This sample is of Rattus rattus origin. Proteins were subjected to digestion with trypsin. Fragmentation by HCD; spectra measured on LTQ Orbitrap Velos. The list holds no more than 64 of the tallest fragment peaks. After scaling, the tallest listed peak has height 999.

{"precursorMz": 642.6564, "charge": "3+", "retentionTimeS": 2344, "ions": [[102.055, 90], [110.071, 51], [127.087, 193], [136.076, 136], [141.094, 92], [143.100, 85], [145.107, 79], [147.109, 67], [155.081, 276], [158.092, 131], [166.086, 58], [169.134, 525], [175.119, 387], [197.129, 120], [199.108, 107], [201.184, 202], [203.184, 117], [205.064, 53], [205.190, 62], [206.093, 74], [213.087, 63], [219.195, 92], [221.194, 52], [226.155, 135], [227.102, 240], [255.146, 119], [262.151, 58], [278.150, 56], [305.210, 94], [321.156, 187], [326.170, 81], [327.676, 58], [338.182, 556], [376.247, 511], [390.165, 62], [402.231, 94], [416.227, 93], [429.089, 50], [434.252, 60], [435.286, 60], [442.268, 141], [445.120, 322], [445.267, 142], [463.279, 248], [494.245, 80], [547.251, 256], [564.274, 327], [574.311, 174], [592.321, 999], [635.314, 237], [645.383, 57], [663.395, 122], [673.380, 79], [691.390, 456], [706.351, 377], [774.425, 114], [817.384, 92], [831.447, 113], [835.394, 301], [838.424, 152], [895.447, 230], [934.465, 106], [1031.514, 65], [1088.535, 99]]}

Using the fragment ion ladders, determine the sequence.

The precursor appears at m/z 642.6564 with charge 3+; its neutral mass is 1924.947 Da.

In the y series, reading runs from the C-terminus and begins at water plus a proton (19.018):
y1 175.119: +156.101 = R
y2 338.182: +163.063 = Y
y4 564.274: +226.092 = tentatively E + P, order unknown
y5 635.314: +71.040 = A
y6 706.351: +71.037 = A
y7 835.394: +129.043 = E
y8 934.465: +99.071 = V
y9 1031.514: +97.049 = P
y10 1088.535: +57.021 = G
Remaining mass between the last y ion and MH+: 837.42 = a gap (residues unknown)

Take a proton (1.007) as the start and read the b series from the N-terminus:
b1 376.247: +375.240 = A with the terminal +304.21
b2 463.279: +87.032 = S
b3 592.321: +129.042 = E
b4 691.390: +99.069 = V
b5 838.424: +147.034 = M(+15.99)
b6 895.447: +57.023 = G

Sequence with mass gaps: [iTRAQ8plex]-ASEVM[Oxidation]GPVEAA<226.092>YR.

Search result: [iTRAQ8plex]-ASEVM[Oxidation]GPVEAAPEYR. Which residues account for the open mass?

Gap 226.092 -> PE (226.095)
Peptide mass: 1924.951 Da (calculated).

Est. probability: 99%
Explained peaks: imm. E (102.055); int(GP-CO) (127.087); imm. Y (136.076); int(GP) (155.081); y(1)-NH3 (158.092); int(PV-CO) (169.134); y(1) (175.119); int(PV) (197.129); int(PE-CO) (199.108); int(M[Oxidation]G) (205.064); int(PE) (227.102); cleaved tag (305.210); y(2)-NH3 (321.156); int(PVE) (326.170); y(2) (338.182); b(1) (376.247); int(PEY) (390.165); a(2) (435.286); b(2)-H2O (445.267); b(2) (463.279); y(4)-NH3 (547.251); y(4) (564.274); b(3)-H2O (574.311); b(3) (592.321); y(5) (635.314); a(4) (663.395); b(4)-H2O (673.380); b(4) (691.390); y(6) (706.351); b(5)-CH4SO (774.425); y(7)-H2O (817.384); b(6)-CH4SO (831.447); y(7) (835.394); b(5) (838.424); b(6) (895.447); y(8) (934.465); y(9) (1031.514); y(10) (1088.535)